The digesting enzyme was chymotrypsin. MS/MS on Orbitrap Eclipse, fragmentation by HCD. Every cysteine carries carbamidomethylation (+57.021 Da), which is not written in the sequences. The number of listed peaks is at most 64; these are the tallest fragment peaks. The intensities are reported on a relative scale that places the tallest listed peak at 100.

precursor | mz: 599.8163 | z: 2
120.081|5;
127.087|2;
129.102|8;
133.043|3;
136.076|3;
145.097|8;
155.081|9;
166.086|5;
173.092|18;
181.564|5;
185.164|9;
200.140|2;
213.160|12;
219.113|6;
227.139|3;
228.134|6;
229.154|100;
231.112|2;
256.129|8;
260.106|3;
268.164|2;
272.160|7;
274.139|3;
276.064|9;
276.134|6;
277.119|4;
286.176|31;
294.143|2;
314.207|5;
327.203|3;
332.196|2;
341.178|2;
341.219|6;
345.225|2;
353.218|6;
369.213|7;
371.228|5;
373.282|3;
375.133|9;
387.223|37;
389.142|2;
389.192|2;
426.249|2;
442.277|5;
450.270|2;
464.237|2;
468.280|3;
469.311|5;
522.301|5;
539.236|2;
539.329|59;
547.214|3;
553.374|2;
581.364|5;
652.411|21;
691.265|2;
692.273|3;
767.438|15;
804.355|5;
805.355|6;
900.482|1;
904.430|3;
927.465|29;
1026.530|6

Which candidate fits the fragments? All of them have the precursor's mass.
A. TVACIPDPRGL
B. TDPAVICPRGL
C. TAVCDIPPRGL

Option C.

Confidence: very high, 99%
Annotation: immonium C(cam) at 133.043, a2 at 145.097, b2-H2O at 155.081, b2 at 173.092, b3 at 272.160, y3 at 345.225, internal-VCD at 375.133, y4 at 442.277, y8^2+ at 464.237, y5-NH3 at 522.301, y5 at 539.329, b5 at 547.214, y6 at 652.411, y7 at 767.438, y8 at 927.465, y9 at 1026.530